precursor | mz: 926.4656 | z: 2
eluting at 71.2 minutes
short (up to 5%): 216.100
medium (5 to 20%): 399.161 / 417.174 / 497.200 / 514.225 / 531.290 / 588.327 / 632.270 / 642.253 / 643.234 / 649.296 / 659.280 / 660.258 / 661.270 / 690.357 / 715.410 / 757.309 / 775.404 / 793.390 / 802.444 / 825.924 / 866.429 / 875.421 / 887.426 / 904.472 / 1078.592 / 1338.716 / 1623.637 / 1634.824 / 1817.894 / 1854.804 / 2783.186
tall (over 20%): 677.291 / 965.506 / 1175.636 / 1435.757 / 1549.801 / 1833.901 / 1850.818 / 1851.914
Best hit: NSTNPYPIYSAIELNR
P(correct): 0.99
Matched intensity: 75%
Order not shown by the fragments: N1-S2, A11-I12, E13-R16
Fragment matches: internal TN at 216.100, b4-H2O at 399.161, b4 at 417.174, b5-NH3 at 497.200, b5 at 514.225, y4 at 531.290, y10^2 at 588.327, a6 at 649.296, b6-H2O at 659.280, b6-NH3 at 660.258, b6 at 677.291, y6 at 715.410, b7-NH3 at 757.309, y13^2 at 775.404, y7 at 802.444, y14^2 at 825.924, b8 at 887.426, y8 at 965.506, y9 at 1078.592, y10 at 1175.636, y11 at 1338.716, y12 at 1435.757, y13 at 1549.801, precursor at 1851.914

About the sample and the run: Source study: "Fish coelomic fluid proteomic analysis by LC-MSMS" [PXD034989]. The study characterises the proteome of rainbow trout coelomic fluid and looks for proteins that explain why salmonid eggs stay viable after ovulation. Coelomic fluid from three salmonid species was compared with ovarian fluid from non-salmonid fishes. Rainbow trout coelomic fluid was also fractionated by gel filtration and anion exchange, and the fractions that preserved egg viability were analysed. Digestion enzyme: trypsin. Recorded on timsTOF Pro.